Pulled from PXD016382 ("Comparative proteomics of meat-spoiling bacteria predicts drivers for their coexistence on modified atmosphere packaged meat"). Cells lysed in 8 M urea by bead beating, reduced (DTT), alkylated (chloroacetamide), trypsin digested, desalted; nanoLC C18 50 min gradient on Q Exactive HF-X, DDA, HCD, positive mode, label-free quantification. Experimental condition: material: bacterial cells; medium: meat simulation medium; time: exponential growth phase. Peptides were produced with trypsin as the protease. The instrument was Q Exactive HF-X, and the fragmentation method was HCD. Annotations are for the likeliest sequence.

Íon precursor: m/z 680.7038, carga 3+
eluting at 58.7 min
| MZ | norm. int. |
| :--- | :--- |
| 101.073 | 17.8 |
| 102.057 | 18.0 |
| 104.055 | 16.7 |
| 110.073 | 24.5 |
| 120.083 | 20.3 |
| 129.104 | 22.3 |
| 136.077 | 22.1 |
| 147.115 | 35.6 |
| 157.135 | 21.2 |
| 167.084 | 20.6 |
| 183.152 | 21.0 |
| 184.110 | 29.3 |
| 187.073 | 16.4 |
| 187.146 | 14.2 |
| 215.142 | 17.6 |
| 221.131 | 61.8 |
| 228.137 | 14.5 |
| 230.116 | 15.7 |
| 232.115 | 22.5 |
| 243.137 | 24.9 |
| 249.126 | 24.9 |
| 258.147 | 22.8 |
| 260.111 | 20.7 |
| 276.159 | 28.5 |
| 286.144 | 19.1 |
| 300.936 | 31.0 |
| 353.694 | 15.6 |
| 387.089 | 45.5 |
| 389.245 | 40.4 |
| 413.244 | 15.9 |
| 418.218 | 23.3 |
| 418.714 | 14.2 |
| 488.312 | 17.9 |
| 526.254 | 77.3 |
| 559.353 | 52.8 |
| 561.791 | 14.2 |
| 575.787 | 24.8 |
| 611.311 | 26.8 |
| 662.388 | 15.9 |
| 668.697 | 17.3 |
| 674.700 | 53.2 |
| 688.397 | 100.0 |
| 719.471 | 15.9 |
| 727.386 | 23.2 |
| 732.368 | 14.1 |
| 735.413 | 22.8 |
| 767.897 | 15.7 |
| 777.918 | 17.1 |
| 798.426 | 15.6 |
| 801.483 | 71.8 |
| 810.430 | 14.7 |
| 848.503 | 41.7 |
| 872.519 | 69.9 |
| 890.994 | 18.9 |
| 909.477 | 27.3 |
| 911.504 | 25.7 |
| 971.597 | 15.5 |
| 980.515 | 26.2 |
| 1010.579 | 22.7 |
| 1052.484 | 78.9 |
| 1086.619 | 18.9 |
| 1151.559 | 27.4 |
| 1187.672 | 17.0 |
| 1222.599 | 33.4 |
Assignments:
y1 147.115
y2 276.159
y3 389.245
y4 488.312
y5 559.353
y6 688.397
y7 801.483
y8 872.519
y9 971.597
y10 1086.619
y11 1187.672
y13++ 727.386
y14++ 777.918
y16++ 890.994
b2 260.111
y1-H2O 129.104
y2-H2O 258.147
b6-H2O++ 353.694
b7-H2O++ 418.218
b9-NH3 1052.484
b9-H2O++ 526.254
b10-NH3 1151.559
b10-H2O++ 575.787
b11-NH3 1222.599
b11-H2O++ 611.311
b13-H2O++ 732.368
b14-H2O++ 767.897
a1 101.073
a2 232.115
prec-H2O+++ 674.700
internal LT-CO 187.146
internal LT 215.142
internal IE 243.137
internal VAIE 413.244
imm E 102.057
imm M 104.055
imm H 110.073
Shortlist:
1. QMLLTHETDVAIEAVLEK: near certain
Molecular formula: C89H150N22O30S; Precursor mass error: +14.0 ppm; Source protein: isochorismate synthase (RAK27_10685, A0AAW9JWX6); Residues: 222-239; Taxon: Carnobacterium maltaromaticum; Order not fixed by the main ion series: Q1-M2, H6-E7
Another precursor seems to contribute: EGVISTEEALVLLENSAHK/3 at m/z 680.37, with b2 187.073, b3 286.144, y7 798.426, y8 911.504, y9 1010.579